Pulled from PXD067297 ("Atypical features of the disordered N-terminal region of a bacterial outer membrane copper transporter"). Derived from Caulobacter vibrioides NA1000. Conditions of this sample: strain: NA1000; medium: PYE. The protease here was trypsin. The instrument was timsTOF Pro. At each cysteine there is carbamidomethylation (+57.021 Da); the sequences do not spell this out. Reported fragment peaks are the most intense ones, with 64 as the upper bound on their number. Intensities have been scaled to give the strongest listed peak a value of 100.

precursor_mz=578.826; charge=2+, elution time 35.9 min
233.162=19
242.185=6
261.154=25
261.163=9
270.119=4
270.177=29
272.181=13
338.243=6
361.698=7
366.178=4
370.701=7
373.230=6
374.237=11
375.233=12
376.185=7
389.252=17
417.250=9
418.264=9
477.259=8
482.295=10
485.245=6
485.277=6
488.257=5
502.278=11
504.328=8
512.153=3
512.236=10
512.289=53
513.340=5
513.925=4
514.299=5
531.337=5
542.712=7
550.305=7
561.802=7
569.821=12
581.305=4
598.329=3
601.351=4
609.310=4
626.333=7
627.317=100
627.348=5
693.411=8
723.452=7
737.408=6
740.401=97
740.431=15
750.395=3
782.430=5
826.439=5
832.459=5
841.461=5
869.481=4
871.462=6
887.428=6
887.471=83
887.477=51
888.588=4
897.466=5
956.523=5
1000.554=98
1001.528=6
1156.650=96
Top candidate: GVLFIDHLSR, 0.99
Elemental formula: C53H85N15O14
Intensity explained: 55%
Bond coverage: 7 of 9
Species: Caulobacter vibrioides
Measured neutral mass: 1155.637 Da
What each peak is: y3 +LSR at 375.23, y4 +H at 512.29, y5 +D at 627.32, y6 +I at 740.40, y6 2+ at 370.70, y7 +F at 887.47, y8 +L at 1000.55, y9 2+ +V at 550.31, b3 +GVL at 270.18, b4 +F at 417.25, b7 +IDH at 782.43, y5-H2O at 609.31, y6-H2O 2+ at 361.70, b6-H2O at 627.35, a3 at 242.19, a4 at 389.25, precursor-H2O 2+ at 569.82, internal IDH at 366.18, internal FID at 376.19